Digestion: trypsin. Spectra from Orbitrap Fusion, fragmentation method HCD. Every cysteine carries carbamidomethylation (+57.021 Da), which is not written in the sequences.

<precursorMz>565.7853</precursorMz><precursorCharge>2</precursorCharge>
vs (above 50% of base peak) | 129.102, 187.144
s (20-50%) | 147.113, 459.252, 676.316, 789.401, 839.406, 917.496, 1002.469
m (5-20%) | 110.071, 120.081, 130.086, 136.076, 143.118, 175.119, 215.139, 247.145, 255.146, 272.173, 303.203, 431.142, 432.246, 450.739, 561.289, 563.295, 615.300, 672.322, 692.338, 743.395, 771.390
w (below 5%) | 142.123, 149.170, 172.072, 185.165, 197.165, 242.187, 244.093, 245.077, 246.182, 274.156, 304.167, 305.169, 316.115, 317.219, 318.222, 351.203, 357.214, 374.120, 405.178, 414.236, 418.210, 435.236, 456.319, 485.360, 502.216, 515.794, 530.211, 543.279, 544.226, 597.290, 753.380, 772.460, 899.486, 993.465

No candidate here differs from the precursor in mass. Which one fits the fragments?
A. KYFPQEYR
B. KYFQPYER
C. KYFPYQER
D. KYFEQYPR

Candidate D, KYFEQYPR. In terms of matched b and y ions, the counts are 4 for A, 5 for B, 5 for C and 7 for D.

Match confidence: secure, 99%
Explained peaks: 175.12 [y1], 272.17 [y2], 435.24 [y3], 563.30 [y4], 692.34 [y5], 839.41 [y6], 1002.47 [y7], 255.15 [y2-NH3], 418.21 [y3-NH3], 274.16 [b2-H2O], 120.08 [imm(F)], 136.08 [imm(Y)]
Apparently also in the isolation window: TIKLDEEGVK [z=2] - 147.11 [y1], 215.14 [b2], 246.18 [y2], 303.20 [y3], 432.25 [y4], 456.32 [b4], 561.29 [y5], 676.32 [y6], 789.40 [y7], 917.50 [y8]